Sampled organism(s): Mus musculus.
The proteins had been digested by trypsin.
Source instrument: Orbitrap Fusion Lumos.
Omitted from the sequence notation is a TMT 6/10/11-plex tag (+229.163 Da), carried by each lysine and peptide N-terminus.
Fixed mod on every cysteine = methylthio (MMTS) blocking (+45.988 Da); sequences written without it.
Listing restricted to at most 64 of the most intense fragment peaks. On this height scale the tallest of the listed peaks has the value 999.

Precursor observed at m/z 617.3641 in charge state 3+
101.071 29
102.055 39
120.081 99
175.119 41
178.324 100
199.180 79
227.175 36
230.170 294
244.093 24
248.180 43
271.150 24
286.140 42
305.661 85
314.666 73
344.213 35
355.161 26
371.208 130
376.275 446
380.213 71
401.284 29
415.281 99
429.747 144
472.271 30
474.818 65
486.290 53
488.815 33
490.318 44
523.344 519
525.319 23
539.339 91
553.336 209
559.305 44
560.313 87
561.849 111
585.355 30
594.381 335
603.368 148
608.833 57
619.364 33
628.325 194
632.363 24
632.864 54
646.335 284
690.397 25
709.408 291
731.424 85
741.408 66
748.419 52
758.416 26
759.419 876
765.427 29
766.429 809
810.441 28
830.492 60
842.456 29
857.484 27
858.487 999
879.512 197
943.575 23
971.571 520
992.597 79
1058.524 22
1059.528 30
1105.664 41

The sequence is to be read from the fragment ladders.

Converting the precursor at m/z 617.3641 (3+) to neutral mass gives 1849.070 Da.

From the C-terminus, the y series, with water plus one proton (19.018) as its origin:
y1 376.275: +357.257 = K(+229.16)
y2 523.344: +147.069 = F
y3 594.381: +71.037 = A
y4 709.408: +115.027 = D
y5 766.429: +57.021 = G
y6 879.512: +113.083 = L/I
y7 992.597: +113.085 = L/I
Step from the final y ion to the whole peptide (MH+): 857.48 = an unassigned stretch

In the b series, reading runs from the N-terminus and begins at a proton (1.007):
b1 344.213: +343.206 = N with the terminal +229.16
b2 472.271: +128.058 = Q
b3 559.305: +87.034 = S
b4 646.335: +87.030 = S
b5 759.419: +113.084 = L/I
b6 858.487: +99.068 = V
b7 971.571: +113.084 = L/I

The spectrum matches NQSSLVLIGDAFK, whose calculated mass is 1849.071 Da. Note that the steps do not separate L from I.

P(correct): 0.99
Ion assignments: imm Q 101.071, imm F 120.081, int(LI-CO) 199.180, int(LI) 227.175, intact tag 230.170, int(GDA) 244.093, int(IGD) 286.140, b1 344.213, y1 376.275, b2 472.271, y2 523.344, b3 559.305, y3 594.381, b4-H2O 628.325, b4 646.335, y4 709.408, a5 731.424, b5-H2O 741.408, y5-H2O 748.419, b5 759.419, y5 766.429, a6 830.492, b6 858.487, y6 879.512, a7 943.575, b7 971.571, y7 992.597